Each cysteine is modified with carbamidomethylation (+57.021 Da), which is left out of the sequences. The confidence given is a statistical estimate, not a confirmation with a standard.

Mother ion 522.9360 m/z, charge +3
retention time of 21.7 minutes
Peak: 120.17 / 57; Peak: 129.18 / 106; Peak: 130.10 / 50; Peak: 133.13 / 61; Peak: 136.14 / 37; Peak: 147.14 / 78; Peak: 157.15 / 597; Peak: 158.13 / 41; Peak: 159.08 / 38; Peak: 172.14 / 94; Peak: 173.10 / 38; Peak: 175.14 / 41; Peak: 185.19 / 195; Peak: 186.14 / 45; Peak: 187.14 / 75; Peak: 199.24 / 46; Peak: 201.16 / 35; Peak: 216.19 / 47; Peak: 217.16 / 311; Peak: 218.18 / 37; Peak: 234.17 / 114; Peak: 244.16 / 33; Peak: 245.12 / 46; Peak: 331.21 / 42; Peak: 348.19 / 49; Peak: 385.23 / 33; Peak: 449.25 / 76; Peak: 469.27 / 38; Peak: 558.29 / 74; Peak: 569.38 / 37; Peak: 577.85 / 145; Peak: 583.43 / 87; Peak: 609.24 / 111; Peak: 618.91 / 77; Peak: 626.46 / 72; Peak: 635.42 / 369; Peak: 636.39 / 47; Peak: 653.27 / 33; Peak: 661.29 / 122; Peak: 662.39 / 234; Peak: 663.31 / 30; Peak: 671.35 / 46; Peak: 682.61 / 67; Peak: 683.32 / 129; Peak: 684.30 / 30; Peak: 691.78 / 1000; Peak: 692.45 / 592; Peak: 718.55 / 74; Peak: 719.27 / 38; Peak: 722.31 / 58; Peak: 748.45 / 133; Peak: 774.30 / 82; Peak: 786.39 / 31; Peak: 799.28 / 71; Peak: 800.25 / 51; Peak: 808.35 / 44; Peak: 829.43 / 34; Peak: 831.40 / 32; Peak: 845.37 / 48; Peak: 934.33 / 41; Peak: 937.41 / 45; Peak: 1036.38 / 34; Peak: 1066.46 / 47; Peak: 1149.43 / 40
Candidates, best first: {"ALIDRFELCTNSK": "99%"}
Modifications: only the fixed ones
Monoisotopic mass: 1565.7872 Da
Precursor error: -0.6 ppm
Matched intensity: 55%
Backbone bonds with an ion: 11 of 12
Source protein: Integrator complex subunit 7 (defl, Q9VT41)
Species: Drosophila melanogaster
Order taken from the database: F6-E7
Ions assigned: 691.78 [y11^2] | 157.15 [a2] | 635.42 [y10^2] | 217.16 [y2-17] | 185.19 [b2] | 577.85 [y9^2] | 748.45 [y12^2] | 683.32 [y11-17^2 or y11-18^2] | 234.17 [y2] | 609.24 [y5] | 129.18 [y1-18] | 147.14 [y1] | 449.25 [y4] | 722.31 [y6] | 120.17 [immonium F] | 348.19 [y3] | 216.19 [y2-18] | 331.21 [y3-17] | 569.38 [b5]

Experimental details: Organisms in this study: Drosophila melanogaster and Homo sapiens. Sample conditions: strain: S2. The peptides result from digestion with trypsin. Instrument: Orbitrap Fusion. Fragment m/z values are accurate only to about 0.5.